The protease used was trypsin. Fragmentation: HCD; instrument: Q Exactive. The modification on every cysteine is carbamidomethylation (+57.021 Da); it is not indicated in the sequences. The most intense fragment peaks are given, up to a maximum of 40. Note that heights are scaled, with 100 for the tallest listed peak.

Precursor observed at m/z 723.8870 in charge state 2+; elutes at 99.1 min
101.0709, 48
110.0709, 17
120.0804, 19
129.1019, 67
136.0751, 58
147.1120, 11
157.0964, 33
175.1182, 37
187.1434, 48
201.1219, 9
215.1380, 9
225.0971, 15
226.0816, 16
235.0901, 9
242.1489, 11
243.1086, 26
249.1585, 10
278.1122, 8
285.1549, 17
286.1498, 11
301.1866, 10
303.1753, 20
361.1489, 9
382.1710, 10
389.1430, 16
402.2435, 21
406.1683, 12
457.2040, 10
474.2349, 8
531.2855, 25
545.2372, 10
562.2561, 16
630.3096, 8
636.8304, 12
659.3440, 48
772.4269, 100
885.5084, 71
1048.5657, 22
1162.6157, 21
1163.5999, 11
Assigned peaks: 101.0709 imm. Q, 129.1019 a2, 136.0751 imm. Y, 157.0964 b2, 175.1182 y1, 242.1489 int(LQ), 243.1086 int(QN), 278.1122 int(NY), 285.1549 b3, 286.1498 y2-NH3, 303.1753 y2, 382.1710 b4-NH3, 402.2435 y3, 406.1683 int(QNY), 531.2855 y4, 545.2372 b5-NH3, 562.2561 b5, 636.8304 y10-H2O^2, 659.3440 y5, 772.4269 y6, 885.5084 y7, 1048.5657 y8, 1162.6157 y9
Likeliest peptide: GVQNYILQEVQR (confidence 0.99)
PTMs: none; Molecular formula: C63H103N19O20; Monoisotopic mass: 1445.7627 Da; Error: -2.2 ppm; Backbone bonds with an ion: 10 of 11; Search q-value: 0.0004; Measured neutral mass: 1445.759 Da; Residues the ladder does not order: G1-V2